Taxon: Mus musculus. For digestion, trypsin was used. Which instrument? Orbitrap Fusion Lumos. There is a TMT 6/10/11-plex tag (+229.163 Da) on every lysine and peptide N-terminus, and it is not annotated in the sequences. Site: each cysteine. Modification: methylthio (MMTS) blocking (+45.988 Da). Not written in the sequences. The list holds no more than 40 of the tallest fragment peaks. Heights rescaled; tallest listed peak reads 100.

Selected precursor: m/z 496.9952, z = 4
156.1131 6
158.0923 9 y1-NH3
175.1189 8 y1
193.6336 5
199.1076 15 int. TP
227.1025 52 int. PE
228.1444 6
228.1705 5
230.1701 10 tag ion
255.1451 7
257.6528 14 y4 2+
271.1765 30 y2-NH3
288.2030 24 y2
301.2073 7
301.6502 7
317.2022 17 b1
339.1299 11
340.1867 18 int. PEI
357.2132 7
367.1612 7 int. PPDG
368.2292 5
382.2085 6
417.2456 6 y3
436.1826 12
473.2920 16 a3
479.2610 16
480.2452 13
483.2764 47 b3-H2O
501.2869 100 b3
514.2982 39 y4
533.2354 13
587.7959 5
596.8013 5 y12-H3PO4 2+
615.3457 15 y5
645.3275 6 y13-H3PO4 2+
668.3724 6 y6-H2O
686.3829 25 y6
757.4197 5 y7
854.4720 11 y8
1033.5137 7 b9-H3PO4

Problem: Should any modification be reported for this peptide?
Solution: Yes, report phosphorylation on S9.

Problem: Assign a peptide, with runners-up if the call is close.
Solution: SPSPPPDGS(ph)PAATPEIR (confidence 0.98)

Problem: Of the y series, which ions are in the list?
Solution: y1, y2, y3, y4, y5, y6, y7 and y8.

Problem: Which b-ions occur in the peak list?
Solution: b1 and b3.

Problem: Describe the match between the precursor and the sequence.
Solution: The calculated m/z equals 496.9949; accordingly, the error equals +0.6 ppm.

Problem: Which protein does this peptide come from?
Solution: Myc box-dependent-interacting protein 1 (Bin1, O08539), residues 296 to 312.